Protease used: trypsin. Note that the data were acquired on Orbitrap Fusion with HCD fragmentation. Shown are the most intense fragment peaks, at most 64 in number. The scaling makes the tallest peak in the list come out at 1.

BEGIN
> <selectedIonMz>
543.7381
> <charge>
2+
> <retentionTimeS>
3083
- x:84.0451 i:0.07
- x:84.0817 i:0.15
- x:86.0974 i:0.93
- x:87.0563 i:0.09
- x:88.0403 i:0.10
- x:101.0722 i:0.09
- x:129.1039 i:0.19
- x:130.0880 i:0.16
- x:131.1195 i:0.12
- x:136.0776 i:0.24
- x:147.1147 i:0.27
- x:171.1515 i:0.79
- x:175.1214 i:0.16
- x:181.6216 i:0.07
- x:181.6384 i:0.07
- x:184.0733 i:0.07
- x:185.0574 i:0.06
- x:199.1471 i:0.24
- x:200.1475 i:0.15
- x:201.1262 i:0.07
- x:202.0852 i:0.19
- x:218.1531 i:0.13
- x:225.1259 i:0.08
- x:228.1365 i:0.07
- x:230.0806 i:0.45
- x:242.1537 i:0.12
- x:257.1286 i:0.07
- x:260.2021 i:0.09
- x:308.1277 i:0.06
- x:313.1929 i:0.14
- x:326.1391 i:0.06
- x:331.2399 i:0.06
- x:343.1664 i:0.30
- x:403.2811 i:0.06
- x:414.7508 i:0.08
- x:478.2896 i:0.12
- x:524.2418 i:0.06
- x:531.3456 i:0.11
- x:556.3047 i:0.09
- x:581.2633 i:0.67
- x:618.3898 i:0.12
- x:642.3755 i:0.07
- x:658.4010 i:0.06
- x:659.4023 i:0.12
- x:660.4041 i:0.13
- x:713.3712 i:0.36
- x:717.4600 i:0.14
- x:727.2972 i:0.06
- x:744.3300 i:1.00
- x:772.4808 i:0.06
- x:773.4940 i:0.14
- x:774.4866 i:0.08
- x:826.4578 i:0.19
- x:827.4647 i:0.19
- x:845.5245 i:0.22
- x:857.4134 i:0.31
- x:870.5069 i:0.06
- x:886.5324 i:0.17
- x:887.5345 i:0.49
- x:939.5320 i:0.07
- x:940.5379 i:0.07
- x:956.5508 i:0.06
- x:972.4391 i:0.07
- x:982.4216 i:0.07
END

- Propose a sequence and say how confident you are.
  NDLYGSMMR
Confidence: secure

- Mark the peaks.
  86.0974 imm. L/I
87.0563 a1
88.0403 imm. D
136.0776 imm. Y
175.1214 y1
202.0852 a2
230.0806 b2
308.1277 int YGS
326.1391 b3-NH3
343.1664 b3
524.2418 y4
581.2633 y5
727.2972 y6-NH3
744.3300 y6
857.4134 y7
972.4391 y8

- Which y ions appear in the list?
  y1, y4, y5, y6, y7 and y8.

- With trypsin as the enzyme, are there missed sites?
  Zero missed sites.

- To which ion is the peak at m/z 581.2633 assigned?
  m/z 581.2633 is y5: the last 5 residues (GSMMR), charge 1+.

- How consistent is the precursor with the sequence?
  Calculated m/z: 543.7390; error: -1.6 ppm.